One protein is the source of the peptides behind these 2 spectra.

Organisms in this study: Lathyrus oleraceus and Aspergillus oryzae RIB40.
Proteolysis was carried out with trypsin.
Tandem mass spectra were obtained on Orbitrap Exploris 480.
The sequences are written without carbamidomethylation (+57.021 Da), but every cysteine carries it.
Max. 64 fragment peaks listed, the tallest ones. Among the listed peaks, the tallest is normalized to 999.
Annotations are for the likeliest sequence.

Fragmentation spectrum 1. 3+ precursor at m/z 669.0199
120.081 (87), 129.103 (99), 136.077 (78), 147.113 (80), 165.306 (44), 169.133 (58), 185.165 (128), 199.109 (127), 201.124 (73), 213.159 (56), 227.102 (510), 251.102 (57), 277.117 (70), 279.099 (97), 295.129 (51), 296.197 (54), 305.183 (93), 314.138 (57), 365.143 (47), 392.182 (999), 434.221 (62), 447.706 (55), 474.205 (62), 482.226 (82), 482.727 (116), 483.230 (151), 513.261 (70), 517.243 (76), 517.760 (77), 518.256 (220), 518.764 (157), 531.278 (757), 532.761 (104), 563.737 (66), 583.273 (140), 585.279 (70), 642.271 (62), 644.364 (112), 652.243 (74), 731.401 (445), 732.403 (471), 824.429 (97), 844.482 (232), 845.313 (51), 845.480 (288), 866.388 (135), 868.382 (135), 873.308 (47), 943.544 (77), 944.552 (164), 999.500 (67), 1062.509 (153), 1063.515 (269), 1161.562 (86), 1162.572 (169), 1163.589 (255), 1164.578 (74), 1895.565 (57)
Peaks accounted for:
147.113,y(1)
305.183,y(3)
434.221,y(4)
531.278,y(5)
644.364,y(6)
731.401,y(7)
844.482,y(8)
943.544,y(9)
583.273,b(5)
866.388,b(8)
482.226,b(9)^2+
1062.509,b(10)
1161.562,b(11)
129.103,y(1)-18
201.124,y(2)-17
296.197,internal-PVV
314.138,internal-PES
Sequence: ANM(ox)IHPEGPVVISIPESAK
Certainty: 98%

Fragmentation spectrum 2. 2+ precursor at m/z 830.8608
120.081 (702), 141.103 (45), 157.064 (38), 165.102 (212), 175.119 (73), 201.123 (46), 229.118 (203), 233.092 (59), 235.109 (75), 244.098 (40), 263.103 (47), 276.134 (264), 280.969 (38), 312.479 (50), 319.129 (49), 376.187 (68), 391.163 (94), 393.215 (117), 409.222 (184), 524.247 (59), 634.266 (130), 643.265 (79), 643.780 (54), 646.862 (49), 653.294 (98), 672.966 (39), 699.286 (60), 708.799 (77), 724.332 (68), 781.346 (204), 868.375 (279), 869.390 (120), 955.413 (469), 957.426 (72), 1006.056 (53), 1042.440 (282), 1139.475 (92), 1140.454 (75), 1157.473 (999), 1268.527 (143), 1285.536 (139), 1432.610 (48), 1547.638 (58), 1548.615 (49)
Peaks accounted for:
175.119,y(1)
409.222,y(3)
524.247,y(4)
653.294,y(5)
724.332,y(6)
781.346,y(7)
868.375,y(8)
955.413,y(9)
1042.440,y(10)
1157.473,y(11)
1285.536,y(12)
643.265,y(12)^2+
1432.610,y(13)
1547.638,y(14)
229.118,b(2)
376.187,b(3)
1139.475,y(11)-18
1140.454,y(11)-17
1268.527,y(12)-17
634.266,y(12)-18^2+
201.123,a(2)
235.109,internal-SF
263.103,internal-DF
276.134,internal-FQ
391.163,internal-DFQ
120.081,imm F
Sequence: IDFQN(deam)SSSGAEDSFR
Certainty: 99%

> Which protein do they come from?
DNA, SC111 (AO090701000238, Q2U8Z1, Aspergillus oryzae).

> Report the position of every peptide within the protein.
ANMIHPEGPVVISIPESAK (5-23), IDFQNSSSGAEDSFR (83-97).

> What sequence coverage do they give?
Of the 144 residues in the protein, the peptides cover 34, or 24%.